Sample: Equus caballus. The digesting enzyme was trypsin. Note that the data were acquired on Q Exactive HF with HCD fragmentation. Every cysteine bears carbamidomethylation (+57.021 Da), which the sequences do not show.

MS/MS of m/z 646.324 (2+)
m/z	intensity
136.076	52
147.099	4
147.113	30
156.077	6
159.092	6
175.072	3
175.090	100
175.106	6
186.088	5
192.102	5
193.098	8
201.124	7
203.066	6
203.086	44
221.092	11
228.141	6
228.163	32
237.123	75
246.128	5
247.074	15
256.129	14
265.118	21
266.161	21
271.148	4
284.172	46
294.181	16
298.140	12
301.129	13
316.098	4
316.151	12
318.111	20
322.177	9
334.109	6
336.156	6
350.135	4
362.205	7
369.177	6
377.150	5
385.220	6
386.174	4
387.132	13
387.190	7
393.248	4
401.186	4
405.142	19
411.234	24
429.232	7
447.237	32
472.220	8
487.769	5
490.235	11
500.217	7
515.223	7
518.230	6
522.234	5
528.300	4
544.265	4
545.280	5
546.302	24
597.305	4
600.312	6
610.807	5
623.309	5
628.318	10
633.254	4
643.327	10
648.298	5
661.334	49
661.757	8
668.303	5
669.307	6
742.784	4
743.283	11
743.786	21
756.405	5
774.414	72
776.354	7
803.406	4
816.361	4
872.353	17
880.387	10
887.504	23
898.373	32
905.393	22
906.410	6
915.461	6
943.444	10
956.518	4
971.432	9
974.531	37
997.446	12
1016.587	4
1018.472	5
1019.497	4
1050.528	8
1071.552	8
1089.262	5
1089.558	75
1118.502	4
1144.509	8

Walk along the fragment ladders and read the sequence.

Precursor neutral mass is 1290.633 Da (m/z 646.324, charge state 2+).

y ladder from the C-terminus, baseline water + proton = 19.018:
y1 147.113: +128.095 = K
y2 284.172: +137.059 = H
y3 447.237: +163.065 = Y
y4 546.302: +99.065 = V
y5 661.334: +115.032 = D
y6 774.414: +113.080 = L/I
y7 887.504: +113.090 = L/I
y8 974.531: +87.027 = S
y9 1089.558: +115.027 = D
From the last y ion up to MH+: 202.08 = possibly A + M, or T + T

b series, read from the N-terminus, beginning at a proton (1.007):
b2 203.086: +202.079 = possibly A + M, or D + S, or T + T
b3 318.111: +115.025 = D
b4 405.142: +87.031 = S
b5 518.230: +113.088 = L/I

Partial sequence: <gap 202.079>DSLLDVYHK. Each L may be isoleucine.

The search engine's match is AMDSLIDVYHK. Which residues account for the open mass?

202.079 = AM (calculated 202.078)
Total: 1290.628 Da calculated, 1290.633 Da from the precursor.

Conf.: 0.99
Assignments:
147.113 y1
284.172 y2
447.237 y3
546.302 y4
661.334 y5
774.414 y6
887.504 y7
974.531 y8
487.769 y8++
1089.558 y9
545.280 y9++
610.807 y10++
203.086 b2
318.111 b3
405.142 b4
518.230 b5
266.161 y2-H2O
643.327 y5-H2O
756.405 y6-H2O
956.518 y8-H2O
1071.552 y9-H2O
387.132 b4-H2O
500.217 b5-H2O
175.090 a2
377.150 a4
490.235 a5
175.072 int DS-CO
201.124 int SL
203.066 int DS
247.074 int MD
298.140 int DSL-H2O
301.129 int YH
316.098 int MDS-H2O
316.151 int DSL
334.109 int MDS
429.232 int DSLI
515.223 int DVYH
136.076 Y immonium